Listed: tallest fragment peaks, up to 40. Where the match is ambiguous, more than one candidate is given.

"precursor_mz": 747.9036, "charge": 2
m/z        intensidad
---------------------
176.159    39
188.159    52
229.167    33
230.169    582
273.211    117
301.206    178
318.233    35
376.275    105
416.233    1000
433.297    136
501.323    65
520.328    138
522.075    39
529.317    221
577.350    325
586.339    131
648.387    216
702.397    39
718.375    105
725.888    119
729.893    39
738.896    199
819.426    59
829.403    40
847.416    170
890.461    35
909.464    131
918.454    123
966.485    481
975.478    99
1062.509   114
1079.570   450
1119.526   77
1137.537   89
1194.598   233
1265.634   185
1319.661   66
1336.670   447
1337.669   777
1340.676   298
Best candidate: [TMT6plex]-ADIGC[Carbamidomethyl]TAGSGK[TMT6plex] - very high
Modifications: a TMT 6/10/11-plex tag on the N-terminus, carbamidomethylation on C5 and a TMT 6/10/11-plex tag on K11; Calculated monoisotopic mass: 1493.7914 Da; Bonds covered: 9 of 10; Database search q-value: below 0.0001; Organism: Felis catus
Fragment ions: intact tag = 230.169, a1 = 273.211, b1 = 301.206, y1 = 376.275, b2 = 416.233, y2 = 433.297, a3 = 501.323, y3 = 520.328, b3 = 529.317, y4 = 577.350, b4 = 586.339, y5 = 648.387, p-H2O++ = 738.896, a6 = 819.426, b6-H2O = 829.403, b6 = 847.416, a7 = 890.461, y7 = 909.464, b7 = 918.454, y8 = 966.485, b8 = 975.478, b9 = 1062.509, y9 = 1079.570, b10 = 1119.526, y10 = 1194.598

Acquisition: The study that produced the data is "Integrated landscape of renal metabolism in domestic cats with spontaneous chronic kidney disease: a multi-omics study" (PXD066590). The sample originates from Felis catus. Protein digestion was performed with trypsin. The experiment used Orbitrap Fusion Lumos as its mass spectrometer.